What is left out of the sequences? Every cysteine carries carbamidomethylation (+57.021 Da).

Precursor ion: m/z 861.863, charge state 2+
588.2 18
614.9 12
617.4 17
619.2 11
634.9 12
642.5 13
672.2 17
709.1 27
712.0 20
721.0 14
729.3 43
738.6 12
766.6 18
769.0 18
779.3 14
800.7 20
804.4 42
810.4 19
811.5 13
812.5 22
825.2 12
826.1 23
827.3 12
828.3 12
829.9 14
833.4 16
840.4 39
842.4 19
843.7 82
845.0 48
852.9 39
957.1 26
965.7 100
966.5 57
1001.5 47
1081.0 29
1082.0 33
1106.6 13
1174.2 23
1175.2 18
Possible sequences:
- DATSDFEDIGHSDSAR - 90%
Formula: C69H103N21O31; Matched intensity: 20%; Measured neutral mass: 1721.711 Da; Stretches of unproven order: T3-D5, F6-D8, H11-R16
Assignments:
672.2	y6
729.3	y7 +G
842.4	y8 +I
617.4	y11^2 +FED
769.0	y14^2 +TSD
804.4	y15^2 +A
619.2	b6-H2O
852.9	p-H2O^2

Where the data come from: Digestion protease: trypsin. Fragmentation was done with CID. Fragment masses are of low resolution, good to about 0.5 m/z.